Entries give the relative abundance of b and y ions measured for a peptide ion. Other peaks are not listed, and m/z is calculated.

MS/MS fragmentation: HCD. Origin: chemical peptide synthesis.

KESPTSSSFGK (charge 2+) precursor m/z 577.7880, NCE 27
• 147.113|10 (y1)
• 204.134|17 (y2)
• 258.145|15 (b2)
• 345.177|21 (b3)
• 351.203|8 (y3)
• 405.703|6 (y8(2+))
• 438.235|5 (y4)
• 449.219|6 (y9(2+))
• 504.735|1 (b10(2+))
• 525.267|7 (y5)
• 612.299|7 (y6)
• 713.346|6 (y7)
• 717.341|1 (b7)
• 804.373|5 (b8)
• 810.399|56 (y8)
• 897.431|100 (y9)
• 951.442|9 (b9)
• 1008.463|19 (b10)
• 1026.474|75 (y10)

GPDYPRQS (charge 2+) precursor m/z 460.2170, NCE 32
• 106.050|1 (y1)
• 155.081|20 (b2)
• 244.135|1 (y4(2+))
• 270.108|55 (b3)
• 390.210|6 (y3)
• 431.706|11 (y7(2+))
• 433.172|2 (b4)
• 487.262|100 (y4)
• 650.326|58 (y5)
• 686.326|1 (b6)
• 765.353|59 (y6)

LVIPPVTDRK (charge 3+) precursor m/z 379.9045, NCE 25
• 213.160|13 (b2)
• 303.214|2 (y2)
• 326.244|1 (b3)
• 358.208|11 (y6(2+))
• 406.735|100 (y7(2+))
• 418.241|1 (y3)
• 423.297|2 (b4)
• 463.277|10 (y8(2+))
• 519.289|7 (y4)
• 618.357|2 (y5)
• 715.410|20 (y6)
• 812.462|4 (y7)